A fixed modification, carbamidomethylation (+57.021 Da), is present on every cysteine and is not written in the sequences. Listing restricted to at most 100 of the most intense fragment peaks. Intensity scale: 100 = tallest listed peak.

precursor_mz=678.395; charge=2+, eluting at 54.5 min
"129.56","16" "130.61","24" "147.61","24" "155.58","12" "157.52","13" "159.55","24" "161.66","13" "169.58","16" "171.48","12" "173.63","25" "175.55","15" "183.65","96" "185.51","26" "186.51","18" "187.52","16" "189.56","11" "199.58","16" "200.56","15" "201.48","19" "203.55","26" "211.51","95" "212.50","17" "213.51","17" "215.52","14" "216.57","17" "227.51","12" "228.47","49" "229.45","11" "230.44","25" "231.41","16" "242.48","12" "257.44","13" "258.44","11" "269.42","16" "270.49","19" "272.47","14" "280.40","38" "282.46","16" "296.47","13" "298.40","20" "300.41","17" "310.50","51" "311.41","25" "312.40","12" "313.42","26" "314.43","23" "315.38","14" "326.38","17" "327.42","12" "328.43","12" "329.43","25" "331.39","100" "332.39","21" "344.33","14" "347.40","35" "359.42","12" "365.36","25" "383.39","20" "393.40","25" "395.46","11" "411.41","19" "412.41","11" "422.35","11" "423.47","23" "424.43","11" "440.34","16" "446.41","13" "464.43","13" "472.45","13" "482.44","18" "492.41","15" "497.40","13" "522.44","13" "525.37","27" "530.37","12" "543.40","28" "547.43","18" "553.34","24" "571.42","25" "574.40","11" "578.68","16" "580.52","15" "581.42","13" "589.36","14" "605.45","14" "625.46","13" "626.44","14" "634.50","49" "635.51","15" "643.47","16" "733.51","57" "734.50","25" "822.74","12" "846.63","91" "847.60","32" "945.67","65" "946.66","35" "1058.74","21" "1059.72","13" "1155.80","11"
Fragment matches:
y3: 347.40
y4: 446.41
y5: 547.43
y6: 634.50
y7: 733.51
y8: 846.63
y9: 945.67
y10: 1058.74
y11: 1155.80
b3: 298.40
b4: 411.41
b4-18: 393.40
b5-18: 492.41
b6-18: 605.45
a4: 383.39
a5: 482.44
y6 iso1: 635.51
y7 iso1: 734.50
y8 iso1: 847.60
y9 iso1: 946.66
y10 iso1: 1059.72
Potential peptides:
1. EAPLVLVSTVAEK | firm
Molecular formula: C61H106N14O20 | Calculated monoisotopic mass: 1354.7708 Da | Matched intensity: 27% | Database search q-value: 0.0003

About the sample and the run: The analysed material came from Trypanosoma brucei. Recorded for this sample: strain: procyclic form 29-13; material: mitochondrial extract; extract: streptavidin pulldown of biotinylated proteins; genotype: RESC6-TurboID, RESC14 RNAi. Enzymatic digestion was performed using trypsin. Instrument and fragmentation method: Orbitrap Fusion Lumos, HCD. Expect fragment mass errors of up to 0.5 m/z.